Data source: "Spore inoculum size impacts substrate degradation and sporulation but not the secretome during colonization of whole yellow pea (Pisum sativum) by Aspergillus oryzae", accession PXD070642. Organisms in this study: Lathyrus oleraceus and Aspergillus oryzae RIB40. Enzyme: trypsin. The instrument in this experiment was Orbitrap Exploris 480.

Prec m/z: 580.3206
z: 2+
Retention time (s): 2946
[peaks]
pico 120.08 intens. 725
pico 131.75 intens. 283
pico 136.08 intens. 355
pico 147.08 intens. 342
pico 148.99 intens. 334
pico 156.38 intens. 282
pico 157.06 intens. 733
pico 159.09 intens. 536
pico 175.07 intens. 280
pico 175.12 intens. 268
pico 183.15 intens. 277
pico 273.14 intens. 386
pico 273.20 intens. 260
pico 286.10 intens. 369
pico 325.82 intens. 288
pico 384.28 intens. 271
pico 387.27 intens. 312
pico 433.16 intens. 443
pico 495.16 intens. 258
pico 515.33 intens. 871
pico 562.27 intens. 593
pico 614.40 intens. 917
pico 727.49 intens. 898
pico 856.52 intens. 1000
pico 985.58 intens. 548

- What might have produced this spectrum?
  {"SSEELVQIVR": "firm"}

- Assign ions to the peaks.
  a2 147.08
b2-H2O 157.06
b2 175.07
y1 175.12
b3-H2O 286.10
y3 387.27
b4 433.16
y4 515.33
y5 614.40
y6 727.49
y7 856.52
y8 985.58

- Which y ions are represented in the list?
  y1, y3, y4, y5, y6, y7 and y8.

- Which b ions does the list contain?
  b2 and b4.

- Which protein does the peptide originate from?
  S-adenosylmethionine synthase (AO090038000357, Q2U2Q7, Aspergillus oryzae), residues 336 to 345.

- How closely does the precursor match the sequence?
  Compared with the calculated m/z (580.3195), the error amounts to +1.9 ppm.